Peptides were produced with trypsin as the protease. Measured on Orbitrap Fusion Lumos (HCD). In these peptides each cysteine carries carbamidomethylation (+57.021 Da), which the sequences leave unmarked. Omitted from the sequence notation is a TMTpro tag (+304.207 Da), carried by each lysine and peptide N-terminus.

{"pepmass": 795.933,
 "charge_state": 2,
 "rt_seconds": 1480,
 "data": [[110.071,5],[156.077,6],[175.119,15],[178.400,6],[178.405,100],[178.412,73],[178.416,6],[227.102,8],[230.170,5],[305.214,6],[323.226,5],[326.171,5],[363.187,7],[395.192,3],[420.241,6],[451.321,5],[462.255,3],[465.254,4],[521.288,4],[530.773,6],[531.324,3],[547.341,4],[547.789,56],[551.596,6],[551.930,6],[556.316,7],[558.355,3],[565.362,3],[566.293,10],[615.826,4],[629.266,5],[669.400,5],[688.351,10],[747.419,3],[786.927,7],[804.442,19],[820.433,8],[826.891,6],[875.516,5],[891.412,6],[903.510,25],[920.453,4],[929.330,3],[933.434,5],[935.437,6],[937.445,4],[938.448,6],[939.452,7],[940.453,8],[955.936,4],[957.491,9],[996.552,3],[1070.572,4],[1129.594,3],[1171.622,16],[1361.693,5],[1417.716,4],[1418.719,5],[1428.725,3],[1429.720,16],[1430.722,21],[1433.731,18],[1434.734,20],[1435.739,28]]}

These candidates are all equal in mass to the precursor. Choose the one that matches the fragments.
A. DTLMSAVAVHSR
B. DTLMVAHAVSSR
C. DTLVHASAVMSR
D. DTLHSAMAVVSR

D, DTLHSAMAVVSR. The number of matched b and y ions is 6 for A, 6 for B, 6 for C and 12 for D.

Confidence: 0.99
Peak assignments: 175.119 -> y1, 531.324 -> y5, 820.433 -> y8, 957.491 -> y9, 1070.572 -> y10, 1171.622 -> y11, 420.241 -> b1, 521.288 -> b2, 465.254 -> b6 2+, 530.773 -> b7 2+, 566.293 -> b8 2+, 615.826 -> b9 2+, 786.927 -> precursor-H2O 2+, 110.071 -> H immonium, 305.214 -> whole tag